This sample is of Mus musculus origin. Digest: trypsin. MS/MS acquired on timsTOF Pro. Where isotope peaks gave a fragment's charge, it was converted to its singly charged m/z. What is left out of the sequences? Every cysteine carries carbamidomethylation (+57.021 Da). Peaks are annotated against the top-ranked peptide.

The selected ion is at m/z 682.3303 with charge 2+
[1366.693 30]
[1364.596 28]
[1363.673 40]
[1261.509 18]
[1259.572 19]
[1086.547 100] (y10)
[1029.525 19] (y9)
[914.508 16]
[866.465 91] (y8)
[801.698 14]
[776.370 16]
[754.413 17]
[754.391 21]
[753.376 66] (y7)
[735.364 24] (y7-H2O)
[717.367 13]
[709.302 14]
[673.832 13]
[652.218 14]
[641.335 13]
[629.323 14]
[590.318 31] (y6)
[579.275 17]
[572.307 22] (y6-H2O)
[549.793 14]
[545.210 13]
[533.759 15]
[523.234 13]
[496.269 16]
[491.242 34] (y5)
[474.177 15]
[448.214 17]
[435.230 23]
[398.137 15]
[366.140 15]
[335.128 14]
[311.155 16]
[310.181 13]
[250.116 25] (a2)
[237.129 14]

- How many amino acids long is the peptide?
  It contains 12 residues.

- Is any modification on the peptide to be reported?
  The answer is no.

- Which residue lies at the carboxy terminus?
  K, lysine.

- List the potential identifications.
    NYGYIYVGTGEK, probability 0.99

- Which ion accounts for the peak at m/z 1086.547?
  m/z 1086.547 corresponds to y10, i.e. the last 10 residues (GYIYVGTGEK), charge 1+.

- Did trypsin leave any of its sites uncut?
  There are none.

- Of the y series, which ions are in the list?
  y5, y6, y7, y8, y9 and y10.